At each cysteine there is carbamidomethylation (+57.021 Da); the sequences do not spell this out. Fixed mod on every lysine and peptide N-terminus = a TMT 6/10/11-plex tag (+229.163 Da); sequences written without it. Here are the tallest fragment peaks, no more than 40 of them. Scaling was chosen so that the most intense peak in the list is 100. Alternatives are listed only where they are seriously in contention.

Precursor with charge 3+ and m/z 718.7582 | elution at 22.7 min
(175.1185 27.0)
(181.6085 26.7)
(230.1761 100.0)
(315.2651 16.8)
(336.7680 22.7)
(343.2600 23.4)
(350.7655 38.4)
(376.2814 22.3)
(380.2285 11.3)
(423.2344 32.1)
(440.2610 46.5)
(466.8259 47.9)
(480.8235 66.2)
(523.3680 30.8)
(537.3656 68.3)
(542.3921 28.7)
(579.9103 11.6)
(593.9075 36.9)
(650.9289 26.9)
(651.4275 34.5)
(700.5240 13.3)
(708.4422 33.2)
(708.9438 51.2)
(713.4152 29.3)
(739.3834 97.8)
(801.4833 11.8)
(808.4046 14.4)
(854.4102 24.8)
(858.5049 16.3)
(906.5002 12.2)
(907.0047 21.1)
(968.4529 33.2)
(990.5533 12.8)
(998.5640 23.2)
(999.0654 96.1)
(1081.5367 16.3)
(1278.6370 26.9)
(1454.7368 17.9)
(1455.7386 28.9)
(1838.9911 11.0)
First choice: IKPYLLNN[Deamidated]GQNPPAR, 99%
Mods: deamidation on N8
Molecular formula: C92[13C]8H162N24[15N]2O26
Theoretical neutral mass: 2153.2363 Da
Precursor error: +7.7 ppm
Explained intensity: 59%
Protein match: Succinate dehydrogenase iron-sulfur subunit (sdhB, P07014)
Observed mass: 2153.253 Da
Order not fixed by the main ion series: P3-Y4, G9-N11, P12-A14
Annotation: y1 (175.1185); a1 (315.2651); b1 (343.2600); b2(2+) (350.7655); y4-17 (423.2344); y4 (440.2610); b4(2+) (480.8235); b5(2+) (537.3656); b6(2+) (593.9075); b7(2+) (650.9289); b7(2+) iso1 (651.4275); b2 (700.5240); b8(2+) (708.4422); b8(2+) iso1 (708.9438); y7 (739.3834); y8 (854.4102); y14(2+) (906.5002); y14(2+) iso1 (907.0047); y9 (968.4529); b14(2+) (990.5533); y10 (1081.5367); y13 (1454.7368); y13 iso1 (1455.7386)

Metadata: Sample: Escherichia coli. Sample conditions: strain: DH5-alpha; material: cell lysate digest; medium: LB broth. For digestion, trypsin was used. Acquired on Orbitrap Fusion with HCD.